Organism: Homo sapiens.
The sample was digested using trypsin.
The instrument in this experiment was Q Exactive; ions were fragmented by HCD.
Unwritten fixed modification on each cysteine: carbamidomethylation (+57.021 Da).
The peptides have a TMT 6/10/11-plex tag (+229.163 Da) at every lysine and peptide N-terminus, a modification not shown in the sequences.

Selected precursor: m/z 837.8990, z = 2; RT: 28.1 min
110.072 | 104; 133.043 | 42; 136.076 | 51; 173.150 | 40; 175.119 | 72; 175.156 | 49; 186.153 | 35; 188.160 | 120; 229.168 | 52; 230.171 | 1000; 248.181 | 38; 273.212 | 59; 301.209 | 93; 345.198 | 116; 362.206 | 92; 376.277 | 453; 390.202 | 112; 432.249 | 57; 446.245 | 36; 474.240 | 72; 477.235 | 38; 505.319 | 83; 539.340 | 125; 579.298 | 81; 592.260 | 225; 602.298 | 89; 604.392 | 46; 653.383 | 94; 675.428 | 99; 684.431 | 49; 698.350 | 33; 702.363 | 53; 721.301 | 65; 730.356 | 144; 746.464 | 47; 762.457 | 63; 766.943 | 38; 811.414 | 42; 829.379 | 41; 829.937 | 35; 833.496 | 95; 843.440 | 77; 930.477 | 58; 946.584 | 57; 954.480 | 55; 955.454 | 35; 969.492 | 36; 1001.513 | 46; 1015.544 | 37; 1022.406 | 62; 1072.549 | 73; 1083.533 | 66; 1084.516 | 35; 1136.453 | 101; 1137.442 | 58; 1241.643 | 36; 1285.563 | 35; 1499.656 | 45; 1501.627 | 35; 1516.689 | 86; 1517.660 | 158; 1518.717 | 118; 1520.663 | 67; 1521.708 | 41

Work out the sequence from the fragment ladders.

Precursor m/z 837.8990 at 2+ works out to 1673.783 Da neutral mass.

The y-ion series, read from the C-terminus, with a start of 19.018 (water plus a proton):
y1 376.277: +357.259 = K(+229.16)
y2 539.340: +163.063 = Y
y3 653.383: +114.043 = N
y? 1083.533: +430.150 = a gap, not read here
From the final y ion to the whole peptide (MH+): 591.26 = a gap, not read here

b series, N-terminal residue first, counted from a proton (1.007):
b1 390.202: +389.195 = C(+57.02) with the terminal +229.16
b2 477.235: +87.033 = S
b3 592.260: +115.025 = D
b4 721.301: +129.041 = E
b6 1022.406: +301.105 = a gap, perhaps D + W
b7 1136.453: +114.047 = N
Between the last b ion and the whole peptide (MH+ - H2O): 520.33 = a gap, perhaps K(+229.16) + Y

The steps fix CSDE[301.105 Da]NYK, where a mass stands for residues that they leave open.

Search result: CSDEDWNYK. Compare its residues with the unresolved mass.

301.105 Da is DW, whose residues add up to 301.106.
Its calculated mass is 1673.776 Da, and the precursor gives 1673.783.

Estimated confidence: very strong, 99%
Marked peaks:
m/z 133.043: C(cam) immonium
m/z 136.076: Y immonium
m/z 230.171: intact tag
m/z 362.206: a1
m/z 376.277: y1
m/z 390.202: b1
m/z 477.235: b2
m/z 539.340: y2
m/z 592.260: b3
m/z 653.383: y3
m/z 721.301: b4
m/z 829.379: precursor-NH3++
m/z 1022.406: b6
m/z 1083.533: y6
m/z 1136.453: b7